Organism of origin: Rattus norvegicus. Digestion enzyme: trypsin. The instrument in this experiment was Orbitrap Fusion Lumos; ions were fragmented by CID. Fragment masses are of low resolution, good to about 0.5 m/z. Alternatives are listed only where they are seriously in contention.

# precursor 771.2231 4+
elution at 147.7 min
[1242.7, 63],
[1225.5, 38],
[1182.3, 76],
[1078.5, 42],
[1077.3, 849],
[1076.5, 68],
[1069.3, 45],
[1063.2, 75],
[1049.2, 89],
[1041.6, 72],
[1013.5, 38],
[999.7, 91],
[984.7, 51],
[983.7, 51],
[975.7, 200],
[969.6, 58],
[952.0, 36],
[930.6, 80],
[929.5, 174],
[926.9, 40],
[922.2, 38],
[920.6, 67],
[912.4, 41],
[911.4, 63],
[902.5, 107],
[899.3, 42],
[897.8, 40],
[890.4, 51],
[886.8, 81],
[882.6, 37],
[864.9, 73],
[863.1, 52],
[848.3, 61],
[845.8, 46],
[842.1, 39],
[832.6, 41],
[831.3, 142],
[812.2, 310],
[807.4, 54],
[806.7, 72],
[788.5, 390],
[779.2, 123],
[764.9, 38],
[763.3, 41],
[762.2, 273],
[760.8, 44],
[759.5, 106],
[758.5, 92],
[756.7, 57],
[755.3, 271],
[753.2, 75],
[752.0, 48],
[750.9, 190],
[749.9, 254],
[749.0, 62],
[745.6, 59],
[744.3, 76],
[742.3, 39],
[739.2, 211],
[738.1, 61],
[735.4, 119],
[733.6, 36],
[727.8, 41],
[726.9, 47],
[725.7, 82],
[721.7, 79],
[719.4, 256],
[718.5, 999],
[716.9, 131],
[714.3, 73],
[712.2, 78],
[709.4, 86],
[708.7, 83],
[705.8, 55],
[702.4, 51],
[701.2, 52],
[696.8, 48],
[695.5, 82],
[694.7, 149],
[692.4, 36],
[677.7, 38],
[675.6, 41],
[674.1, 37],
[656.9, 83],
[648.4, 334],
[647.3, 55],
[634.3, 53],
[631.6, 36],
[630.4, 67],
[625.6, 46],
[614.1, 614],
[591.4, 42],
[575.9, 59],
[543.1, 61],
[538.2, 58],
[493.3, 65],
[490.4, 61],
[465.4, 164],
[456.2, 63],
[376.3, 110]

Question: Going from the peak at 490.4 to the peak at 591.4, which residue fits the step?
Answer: The gap amounts to 101.0; the matching residue is threonine (T) at residue mass 101.0.

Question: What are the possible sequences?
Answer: [+229.1629]-EK[+229.1629]GIVVGIK[+229.1629]LDQGGAPLAGTNK[+229.1629]
Assignment confidence: near certain

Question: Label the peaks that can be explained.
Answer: y1 at 376.3, y2 at 490.4, y3 at 591.4, y4 at 648.4, y5 at 719.4, y7 at 929.5, y7²⁺ at 465.4, y11 at 1242.7, y16²⁺ at 999.7, y17²⁺ at 1049.2, b11²⁺ at 920.6, b11³⁺ at 614.1, b12²⁺ at 984.7, b12³⁺ at 656.9, b14²⁺ at 1041.6, b15²⁺ at 1077.3, b15³⁺ at 718.5, b17²⁺ at 1182.3, b17³⁺ at 788.5, b18³⁺ at 812.2, b19³⁺ at 831.3, b12-H2O²⁺ at 975.7, y7 13C at 930.6

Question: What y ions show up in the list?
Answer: y1, y2, y3, y4, y5, y7, y11, y16 and y17.

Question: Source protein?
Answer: Fructose-bisphosphate aldolase B (Aldob, P00884), residues 100 to 121.

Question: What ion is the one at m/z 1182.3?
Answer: Peak m/z 1182.3 -> b17²⁺: the first 17 residues (EKGIVVGIKLDQGGAPL), charge 2+.

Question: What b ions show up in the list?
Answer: b11, b12, b14, b15, b17, b18 and b19.